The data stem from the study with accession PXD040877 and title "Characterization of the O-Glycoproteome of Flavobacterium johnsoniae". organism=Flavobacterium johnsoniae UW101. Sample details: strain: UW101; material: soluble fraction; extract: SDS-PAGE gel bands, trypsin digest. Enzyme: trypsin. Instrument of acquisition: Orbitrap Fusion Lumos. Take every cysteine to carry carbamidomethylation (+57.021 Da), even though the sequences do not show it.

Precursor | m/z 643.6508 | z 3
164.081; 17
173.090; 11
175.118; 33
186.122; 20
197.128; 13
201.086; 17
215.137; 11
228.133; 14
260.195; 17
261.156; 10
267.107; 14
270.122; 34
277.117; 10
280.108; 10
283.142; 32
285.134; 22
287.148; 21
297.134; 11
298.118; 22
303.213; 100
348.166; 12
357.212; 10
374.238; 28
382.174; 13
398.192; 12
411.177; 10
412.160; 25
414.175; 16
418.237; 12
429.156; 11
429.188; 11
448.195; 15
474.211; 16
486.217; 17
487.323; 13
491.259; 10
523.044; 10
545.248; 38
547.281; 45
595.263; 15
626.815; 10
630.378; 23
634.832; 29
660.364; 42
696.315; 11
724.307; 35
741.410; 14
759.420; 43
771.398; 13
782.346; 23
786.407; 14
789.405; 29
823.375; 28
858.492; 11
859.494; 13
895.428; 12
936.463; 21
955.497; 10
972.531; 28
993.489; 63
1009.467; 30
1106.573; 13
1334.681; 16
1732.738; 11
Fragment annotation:
y1 175.12
y2 303.21
y3 418.24
y4 547.28
y5 660.36
y6 789.41
y9 1106.57
y11 1334.68
b4 595.26
b5 724.31
b6 823.38
b7 936.46
b8 993.49
y6-18 771.40
a2 283.14
a5 696.32
internal FHE 414.18
internal YFH 448.20
Proposed peptides:
* FYFHEVIGFEIEDKR (confidence 0.99)
Calculated mass: 1927.9468 Da | Mass error: -8.4 ppm | Intensity explained: 41% | Species: Flavobacterium johnsoniae